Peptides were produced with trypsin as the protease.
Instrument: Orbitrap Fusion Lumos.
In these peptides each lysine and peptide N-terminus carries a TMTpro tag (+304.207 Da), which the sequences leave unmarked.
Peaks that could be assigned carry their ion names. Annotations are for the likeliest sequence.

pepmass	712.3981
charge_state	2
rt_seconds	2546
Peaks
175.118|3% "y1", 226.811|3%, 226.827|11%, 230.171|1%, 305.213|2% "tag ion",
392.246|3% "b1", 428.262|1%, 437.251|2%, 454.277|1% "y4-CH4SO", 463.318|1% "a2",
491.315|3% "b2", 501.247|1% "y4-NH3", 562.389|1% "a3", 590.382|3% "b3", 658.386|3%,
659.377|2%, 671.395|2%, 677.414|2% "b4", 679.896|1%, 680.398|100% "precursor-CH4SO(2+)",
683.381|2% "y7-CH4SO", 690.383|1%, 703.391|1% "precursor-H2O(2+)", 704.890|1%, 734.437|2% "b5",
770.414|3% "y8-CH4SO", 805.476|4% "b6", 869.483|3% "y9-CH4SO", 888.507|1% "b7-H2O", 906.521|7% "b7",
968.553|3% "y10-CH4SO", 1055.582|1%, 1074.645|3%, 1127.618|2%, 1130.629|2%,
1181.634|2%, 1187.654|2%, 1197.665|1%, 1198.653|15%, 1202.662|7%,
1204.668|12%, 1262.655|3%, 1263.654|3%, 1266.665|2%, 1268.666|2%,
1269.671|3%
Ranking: {"SVVSGATPVM(+15.99)R": 0.90}
Modified residues: oxidation on M10
Calculated monoisotopic mass: 1422.7825 Da
Precursor error: -0.6 ppm
Intensity explained: 62%
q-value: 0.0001
Residues whose order the peaks leave open: P8-M10